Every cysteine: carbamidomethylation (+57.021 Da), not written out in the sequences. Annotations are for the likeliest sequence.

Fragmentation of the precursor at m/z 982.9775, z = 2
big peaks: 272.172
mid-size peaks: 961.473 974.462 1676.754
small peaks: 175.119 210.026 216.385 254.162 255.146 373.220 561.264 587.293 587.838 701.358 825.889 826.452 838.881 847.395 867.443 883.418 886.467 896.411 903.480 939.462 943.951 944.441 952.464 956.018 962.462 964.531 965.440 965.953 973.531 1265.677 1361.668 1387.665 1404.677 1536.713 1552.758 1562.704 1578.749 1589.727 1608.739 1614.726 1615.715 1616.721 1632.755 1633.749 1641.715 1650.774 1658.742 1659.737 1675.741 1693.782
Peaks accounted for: [(272.172, "y2"), (974.462, "parent-17^2"), (1676.754, "b15-17"), (175.119, "y1"), (561.264, "y5"), (1693.782, "b15"), (838.881, "b15-17^2"), (847.395, "b15^2"), (1387.665, "b12-17"), (255.146, "y2-17"), (1578.749, "b14"), (254.162, "y2-18"), (883.418, "y16^2"), (1404.677, "b12")]
Putative peptide: (carb)-RITRPETGTAYDSSDPR
Reliability: very low, 30%
Observed mass: 1963.940 Da

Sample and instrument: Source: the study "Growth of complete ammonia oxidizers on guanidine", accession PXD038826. The biological material was derived from Candidatus Nitrospira inopinata. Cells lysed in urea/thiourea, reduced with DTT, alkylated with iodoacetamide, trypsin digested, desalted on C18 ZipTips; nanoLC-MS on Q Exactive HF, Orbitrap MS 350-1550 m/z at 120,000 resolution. Proteins were cut into peptides with trypsin. Measured on Q Exactive HF (HCD).